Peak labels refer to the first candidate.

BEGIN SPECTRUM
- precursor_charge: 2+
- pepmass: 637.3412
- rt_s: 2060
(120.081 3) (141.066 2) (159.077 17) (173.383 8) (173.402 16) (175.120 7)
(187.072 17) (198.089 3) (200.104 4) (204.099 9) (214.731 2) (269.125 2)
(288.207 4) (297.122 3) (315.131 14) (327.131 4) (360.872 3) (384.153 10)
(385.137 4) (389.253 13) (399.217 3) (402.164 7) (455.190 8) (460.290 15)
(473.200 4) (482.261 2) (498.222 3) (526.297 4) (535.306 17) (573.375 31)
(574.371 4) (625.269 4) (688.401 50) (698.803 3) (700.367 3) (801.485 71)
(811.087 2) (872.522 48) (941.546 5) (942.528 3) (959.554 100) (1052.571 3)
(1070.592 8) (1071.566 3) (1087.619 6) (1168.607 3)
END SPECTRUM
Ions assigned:
175.120,y1 +R
288.207,y2 +L
389.253,y3 +T
460.290,y4 +A
573.375,y5 +L
688.401,y6 +D
801.485,y7 +L
872.522,y8 +A
959.554,y9 +S
1087.619,y10 +Q
187.072,b2 +DA
315.131,b3 +Q
402.164,b4 +S
473.200,b5 +A
941.546,y9-H2O
942.528,y9-NH3
1070.592,y10-NH3
535.306,y10-H2O^2
297.122,b3-H2O
384.153,b4-H2O
385.137,b4-NH3
455.190,b5-H2O
159.077,a2
200.104,internal AQ
Ranked matches:
#1 DAQSALDLATLR | very strong
Modified residues: none; Molecular formula: C53H92N16O20; Monoisotopic mass: 1272.6674 Da; Explained intensity: 84%; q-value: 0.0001; Species: Ferrimicrobium acidiphilum; Measured neutral mass: 1272.668 Da; Residues whose order the peaks leave open: D1-A2

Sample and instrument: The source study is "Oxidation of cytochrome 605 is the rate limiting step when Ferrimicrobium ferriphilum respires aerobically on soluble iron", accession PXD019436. The sample under study is from Ferrimicrobium acidiphilum DSM 19497. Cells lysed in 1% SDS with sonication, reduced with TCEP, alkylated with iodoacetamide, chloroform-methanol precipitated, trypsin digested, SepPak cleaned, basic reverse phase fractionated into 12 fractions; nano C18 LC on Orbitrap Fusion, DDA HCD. Sample details: run type: fraction series; strain: DSM 19497; material: cells; fraction: basic reverse phase fraction 08. Enzymatic digestion was performed using trypsin. Spectra were recorded on Orbitrap Fusion using HCD fragmentation.